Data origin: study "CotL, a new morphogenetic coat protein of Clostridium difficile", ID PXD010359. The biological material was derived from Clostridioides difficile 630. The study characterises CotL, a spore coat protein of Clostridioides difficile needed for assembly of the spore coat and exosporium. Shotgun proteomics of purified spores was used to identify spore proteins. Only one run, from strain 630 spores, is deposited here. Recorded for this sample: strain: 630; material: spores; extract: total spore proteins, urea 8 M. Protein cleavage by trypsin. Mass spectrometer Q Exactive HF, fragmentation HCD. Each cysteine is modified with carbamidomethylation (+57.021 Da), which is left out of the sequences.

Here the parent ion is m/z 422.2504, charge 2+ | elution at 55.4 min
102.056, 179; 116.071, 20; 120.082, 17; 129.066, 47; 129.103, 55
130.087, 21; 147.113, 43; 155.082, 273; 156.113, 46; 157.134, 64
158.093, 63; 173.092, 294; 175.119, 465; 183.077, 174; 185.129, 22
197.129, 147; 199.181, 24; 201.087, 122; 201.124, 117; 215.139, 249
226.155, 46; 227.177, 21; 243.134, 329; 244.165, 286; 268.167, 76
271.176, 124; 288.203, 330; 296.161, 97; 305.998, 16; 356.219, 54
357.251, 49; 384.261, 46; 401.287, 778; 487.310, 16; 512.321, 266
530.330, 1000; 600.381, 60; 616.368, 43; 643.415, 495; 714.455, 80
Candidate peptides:
* EALELLR (about even, 50%)
* EAIEILR (about even, 50%)
Precursor neutral mass: 842.486 Da
Explained peaks, taking the likeliest candidate: 175.119 y(1) +R, 288.203 y(2) +L, 401.287 y(3) +L, 530.330 y(4) +E, 643.415 y(5) +L, 714.455 y(6) +A, 201.087 b(2) +EA, 158.093 y(1)-NH3, 271.176 y(2)-NH3, 384.261 y(3)-NH3, 512.321 y(4)-H2O, 183.077 b(2)-H2O, 296.161 b(3)-H2O, 102.056 a(1), 173.092 a(2), 157.134 int(AL-CO), 185.129 int(AL), 199.181 int(LL-CO), 215.139 int(LE-CO), 227.177 int(LL), 243.134 int(LE), 356.219 int(LEL)